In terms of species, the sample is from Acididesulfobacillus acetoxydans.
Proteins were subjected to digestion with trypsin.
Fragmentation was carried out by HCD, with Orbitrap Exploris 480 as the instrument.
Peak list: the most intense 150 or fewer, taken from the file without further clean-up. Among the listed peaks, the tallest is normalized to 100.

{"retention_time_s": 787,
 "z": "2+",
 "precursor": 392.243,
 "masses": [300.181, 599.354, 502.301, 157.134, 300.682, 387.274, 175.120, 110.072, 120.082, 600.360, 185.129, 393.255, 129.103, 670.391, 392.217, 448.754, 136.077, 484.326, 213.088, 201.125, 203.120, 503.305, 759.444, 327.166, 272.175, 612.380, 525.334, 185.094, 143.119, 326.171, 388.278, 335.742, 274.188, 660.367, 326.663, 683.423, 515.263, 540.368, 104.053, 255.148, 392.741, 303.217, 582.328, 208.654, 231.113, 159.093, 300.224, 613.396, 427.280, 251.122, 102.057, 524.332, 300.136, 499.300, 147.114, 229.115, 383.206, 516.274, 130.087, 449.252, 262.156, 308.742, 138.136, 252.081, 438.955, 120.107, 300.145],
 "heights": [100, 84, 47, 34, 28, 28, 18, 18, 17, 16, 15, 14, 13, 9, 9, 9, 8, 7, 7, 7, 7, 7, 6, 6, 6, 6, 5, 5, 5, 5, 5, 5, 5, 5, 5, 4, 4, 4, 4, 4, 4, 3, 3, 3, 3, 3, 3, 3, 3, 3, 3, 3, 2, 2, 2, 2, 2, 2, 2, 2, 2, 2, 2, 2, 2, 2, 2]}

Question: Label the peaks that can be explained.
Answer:
175.120  y1 +R
274.188  y2 +V
387.274  y3 +I
502.301  y4 +D
599.354  y5 +P
300.181  y5²⁺
670.391  y6 +A
185.129  b2 +LA
582.328  y5-NH3
157.134  a2
185.094  int. PD-CO
213.088  int. PD
326.171  int. PDI
300.682  y5²⁺+i
388.278  y3+i
503.305  y4+i
600.360  y5+i

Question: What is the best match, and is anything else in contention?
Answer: LAPDIVR 99%